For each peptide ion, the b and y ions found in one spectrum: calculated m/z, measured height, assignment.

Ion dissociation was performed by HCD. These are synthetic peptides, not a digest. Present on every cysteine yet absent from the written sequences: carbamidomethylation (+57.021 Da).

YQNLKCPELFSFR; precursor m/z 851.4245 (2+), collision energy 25
175.119:80 (y1)
292.129:460 (b2)
322.187:30 (y2)
406.172:460 (b3)
409.219:120 (y3)
519.256:380 (b4)
556.288:90 (y4)
592.300:40 (y9²⁺)
647.351:100 (b5)
648.842:30 (y10²⁺)
669.372:110 (y5)
705.864:490 (y11²⁺)
769.893:70 (y12²⁺)
798.414:20 (y6)
807.382:380 (b6)
895.467:829 (y7)
1033.477:50 (b8)
1055.498:999 (y8)
1146.561:30 (b9)
1183.593:440 (y9)
1293.630:40 (b10)
1296.677:130 (y10)
1380.662:20 (b11)
1410.720:210 (y11)
1527.730:20 (b12)

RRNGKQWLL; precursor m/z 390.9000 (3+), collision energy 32
132.102:999 (y1)
157.108:200 (b2²⁺)
245.186:200 (y2)
306.688:485 (b5²⁺)
370.717:799 (b6²⁺)
427.252:314 (b3)
463.757:913 (b7²⁺)
484.274:342 (b4)
520.299:371 (b8²⁺)
740.427:200 (b6)

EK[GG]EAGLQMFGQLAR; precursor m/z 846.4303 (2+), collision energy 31
175.119:160 (y1)
246.156:160 (y2)
359.240:160 (y3)
372.188:290 (b2)
487.299:50 (y4)
501.230:250 (b3)
544.320:470 (y5)
572.267:60 (b4)
629.289:40 (b5)
691.389:519 (y6)
742.373:90 (b6)
781.909:80 (y13²⁺)
822.429:699 (y7)
870.432:40 (b7)
950.488:909 (y8)
1001.472:30 (b8)
1063.572:340 (y9)
1120.593:999 (y10)
1148.541:30 (b9)
1191.630:869 (y11)
1320.673:899 (y12)

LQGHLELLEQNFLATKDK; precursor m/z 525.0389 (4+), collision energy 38
147.113:210 (y1)
242.150:100 (b2)
262.140:360 (y2)
299.171:30 (b3)
338.205:30 (y6²⁺)
339.682:90 (b6²⁺)
390.235:230 (y3)
396.224:110 (b7²⁺)
411.740:30 (y7²⁺)
436.230:180 (b4)
452.766:50 (b8²⁺)
491.282:360 (y4)
517.287:120 (b9²⁺)
549.314:100 (b5)
562.320:999 (y5)
581.317:50 (b10²⁺)
675.404:609 (y6)
678.357:450 (b6)
791.441:579 (b7)
822.472:130 (y7)
831.459:20 (y14²⁺)
904.525:280 (b8)
936.515:150 (y8)
1033.568:160 (b9)
1064.573:30 (y9)
1161.626:50 (b10)
1193.616:50 (y10)

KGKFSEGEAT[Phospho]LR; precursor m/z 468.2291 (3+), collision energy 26
175.119:529 (y1)
186.124:294 (b2)
270.631:117 (y4²⁺)
288.203:999 (y2)
339.184:212 (b6²⁺)
367.695:71 (b7²⁺)
432.217:235 (b8²⁺)
467.735:940 (b9²⁺)
469.217:153 (y3)
540.254:423 (y4)
637.792:529 (y11²⁺)
669.297:106 (y5)
726.318:646 (y6)
734.383:212 (b7)
863.426:141 (b8)
942.393:71 (y8)

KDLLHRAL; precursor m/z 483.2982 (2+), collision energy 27
244.129:290 (b2)
357.213:210 (b3)
359.240:170 (y3)
382.232:240 (b6²⁺)
417.751:310 (b7²⁺)
419.251:490 (y7²⁺)
470.297:170 (b4)
496.299:639 (y4)
607.356:170 (b5)
609.383:509 (y5)
722.467:549 (y6)
837.494:999 (y7)

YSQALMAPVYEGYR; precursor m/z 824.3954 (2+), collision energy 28
175.119:30 (y1)
251.103:40 (b2)
379.161:130 (b3)
395.204:70 (y3)
442.219:20 (y7²⁺)
450.198:250 (b4)
524.246:30 (y4)
563.282:130 (b5)
687.310:60 (y5)
694.323:60 (b6)
765.360:60 (b7)
786.378:20 (y6)
883.431:999 (y7)
954.468:719 (y8)
1085.508:779 (y9)
1198.593:320 (y10)
1269.630:190 (y11)
1397.688:10 (y12)

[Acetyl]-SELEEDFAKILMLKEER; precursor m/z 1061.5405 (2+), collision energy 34
130.050:170 (b1)
175.119:290 (y1)
259.092:410 (b2)
304.162:330 (y2)
372.177:999 (b3)
433.204:170 (y3)
501.219:529 (b4)
561.299:230 (y4)
580.347:60 (y9²⁺)
615.866:50 (y10²⁺)
630.262:160 (b5)
674.383:250 (y5)
689.400:140 (y11²⁺)
745.289:190 (b6)
746.913:100 (y12²⁺)
805.424:390 (y6)
811.435:110 (y13²⁺)
875.956:80 (y14²⁺)
892.357:80 (b7)
918.508:699 (y7)
932.498:100 (y15²⁺)
963.394:40 (b8)
997.019:30 (y16²⁺)
1031.592:679 (y8)
1159.687:420 (y9)
1204.573:100 (b10)
1230.724:340 (y10)
1317.657:30 (b11)
1377.792:200 (y11)
1492.819:150 (y12)
1621.862:130 (y13)
1750.904:90 (y14)

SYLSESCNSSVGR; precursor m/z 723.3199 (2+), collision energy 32
175.119:66 (y1)
232.140:210 (y2)
251.103:907 (b2)
331.209:66 (y3)
364.187:145 (b3)
418.241:105 (y4)
433.693:26 (y8²⁺)
451.219:39 (b4)
505.273:131 (y5)
580.261:13 (b5)
598.272:26 (y11²⁺)
619.316:171 (y6)
779.346:237 (y7)
866.378:670 (y8)
995.421:342 (y9)
1082.453:999 (y10)
1195.537:276 (y11)

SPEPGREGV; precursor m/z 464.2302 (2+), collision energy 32
118.086:10 (y1)
185.092:210 (b2)
307.666:100 (y6²⁺)
314.135:90 (b3)
420.714:60 (y8²⁺)
517.273:50 (y5)
614.326:999 (y6)
743.368:180 (y7)
840.421:20 (y8)

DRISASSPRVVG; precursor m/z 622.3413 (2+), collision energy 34
175.108:50 (y2)
272.135:90 (b2)
385.219:20 (b3)
485.757:210 (b9²⁺)
527.330:40 (y5)
535.291:70 (b10²⁺)
543.289:30 (b5)
564.828:999 (y11²⁺)
584.825:100 (b11²⁺)
701.394:90 (y7)
717.353:110 (b7)
772.431:110 (y8)
859.463:160 (y9)
972.547:150 (y10)

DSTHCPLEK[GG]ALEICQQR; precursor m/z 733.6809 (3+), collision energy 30
175.119:120 (y1)
221.090:60 (b4²⁺)
303.178:60 (y2)
431.236:110 (y3)
441.173:190 (b4)
473.742:40 (y7²⁺)
591.267:599 (y4)
591.764:120 (b9²⁺)
601.203:529 (b5)
627.283:120 (b10²⁺)
630.330:90 (y9²⁺)
683.825:70 (b11²⁺)
694.851:40 (y10²⁺)
698.256:40 (b6)
704.351:729 (y5)
748.346:60 (b12²⁺)
799.920:60 (y12²⁺)
811.340:290 (b7)
833.393:999 (y6)
879.935:50 (y13²⁺)
940.383:500 (b8)
946.477:799 (y7)
948.464:110 (y14²⁺)
1017.515:529 (y8)
1182.521:50 (b9)
1253.558:50 (b10)
1259.652:60 (y9)

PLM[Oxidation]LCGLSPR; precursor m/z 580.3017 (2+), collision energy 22
175.119:20 (y1)
211.144:490 (b2)
272.172:330 (y2)
358.180:629 (b3)
359.204:460 (y3)
471.264:290 (b4)
472.288:70 (y4)
475.233:370 (y8²⁺)
529.309:390 (y5)
531.775:380 (y9²⁺)
631.294:190 (b5)
688.316:50 (b6)
689.340:609 (y6)
801.400:350 (b7)
802.424:789 (y7)
888.432:170 (b8)
949.459:999 (y8)
1062.543:130 (y9)